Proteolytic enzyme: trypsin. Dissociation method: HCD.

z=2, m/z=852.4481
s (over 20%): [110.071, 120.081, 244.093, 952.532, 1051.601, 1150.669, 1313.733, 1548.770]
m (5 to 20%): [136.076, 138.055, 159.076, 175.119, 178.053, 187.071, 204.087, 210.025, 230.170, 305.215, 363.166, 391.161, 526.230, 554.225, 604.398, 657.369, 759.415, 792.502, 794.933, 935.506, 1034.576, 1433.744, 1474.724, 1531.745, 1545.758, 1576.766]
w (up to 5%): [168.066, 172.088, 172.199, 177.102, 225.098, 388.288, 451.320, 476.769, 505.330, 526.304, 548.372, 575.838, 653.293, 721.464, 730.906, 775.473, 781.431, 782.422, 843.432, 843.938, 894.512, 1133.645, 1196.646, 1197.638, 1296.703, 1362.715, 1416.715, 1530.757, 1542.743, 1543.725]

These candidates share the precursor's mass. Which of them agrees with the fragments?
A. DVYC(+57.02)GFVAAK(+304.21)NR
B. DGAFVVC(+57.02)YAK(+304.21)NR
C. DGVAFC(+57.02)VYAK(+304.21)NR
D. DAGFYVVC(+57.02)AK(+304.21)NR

DAGFYVVC(+57.02)AK(+304.21)NR, candidate D. Ion matches (b and y): 4 for A, 9 for B, 4 for C and 18 for D.

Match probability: 0.99
Fragment matches:
* 120.081 = imm F
* 136.076 = imm Y
* 159.076 = a2
* 175.119 = y1
* 187.071 = b2
* 244.093 = b3
* 305.215 = tag ion
* 363.166 = a4
* 391.161 = b4
* 526.230 = a5
* 526.304 = y6 2+
* 554.225 = b5
* 575.838 = y7 2+
* 653.293 = b6
* 657.369 = y8 2+
* 721.464 = y3
* 730.906 = y9 2+
* 759.415 = y10 2+
* 775.473 = y4-NH3
* 792.502 = y4
* 794.933 = y11 2+
* 843.938 = precursor-NH3 2+
* 935.506 = y5-NH3
* 952.532 = y5
* 1034.576 = y6-NH3
* 1051.601 = y6
* 1133.645 = y7-NH3
* 1150.669 = y7
* 1296.703 = y8-NH3
* 1313.733 = y8